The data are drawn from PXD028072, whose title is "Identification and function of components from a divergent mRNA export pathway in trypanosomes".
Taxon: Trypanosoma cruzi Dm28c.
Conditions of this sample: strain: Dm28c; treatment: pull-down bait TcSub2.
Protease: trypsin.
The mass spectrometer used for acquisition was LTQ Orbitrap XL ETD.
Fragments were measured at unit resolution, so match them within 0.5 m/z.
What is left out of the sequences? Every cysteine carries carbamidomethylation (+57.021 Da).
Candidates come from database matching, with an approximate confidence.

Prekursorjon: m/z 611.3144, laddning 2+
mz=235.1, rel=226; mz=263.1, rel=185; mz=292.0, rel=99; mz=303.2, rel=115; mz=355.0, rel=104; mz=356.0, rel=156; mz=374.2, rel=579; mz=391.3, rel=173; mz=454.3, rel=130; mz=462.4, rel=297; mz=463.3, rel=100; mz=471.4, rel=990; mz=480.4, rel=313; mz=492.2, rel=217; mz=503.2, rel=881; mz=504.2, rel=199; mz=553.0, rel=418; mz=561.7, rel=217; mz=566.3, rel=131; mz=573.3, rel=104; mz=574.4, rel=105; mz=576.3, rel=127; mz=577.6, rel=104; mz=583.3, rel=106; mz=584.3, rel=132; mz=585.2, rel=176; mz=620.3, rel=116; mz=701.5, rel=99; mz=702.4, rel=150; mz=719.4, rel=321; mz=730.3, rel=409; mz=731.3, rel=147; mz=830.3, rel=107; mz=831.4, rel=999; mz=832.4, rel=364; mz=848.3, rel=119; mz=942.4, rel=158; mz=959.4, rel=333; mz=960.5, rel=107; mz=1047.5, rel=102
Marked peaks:
y2 +QR 303.2
y3 +A 374.2
y4 +E 503.2
y6 +QV 730.3
y7 +T 831.4
y8 +Q 959.4
y8++ 480.4
y9++ +Y 561.7
b2 +VY 263.1
b3 +Q 391.3
b4 +T 492.2
b5 +Q 620.3
b6 +V 719.4
b7 +E 848.3
b9 +AQ 1047.5
y5-H2O 584.3
y8-NH3 942.4
y8-H2O++ 471.4
b6-NH3 702.4
b7-H2O 830.3
a2 235.1
y4 13C 504.2
y6 13C 731.3
y7 13C 832.4
y8 13C 960.5
Peptide: VYQTQVEAQR
Chance of being right: 99%
Error: -0.6 ppm | Explained intensity: 77% | Backbone bonds with an ion: 9 of 9 | From protein: SAC3/GANP/THP3 conserved domain-containing protein (TCDM_01650, V5B8T1) | Species: Trypanosoma cruzi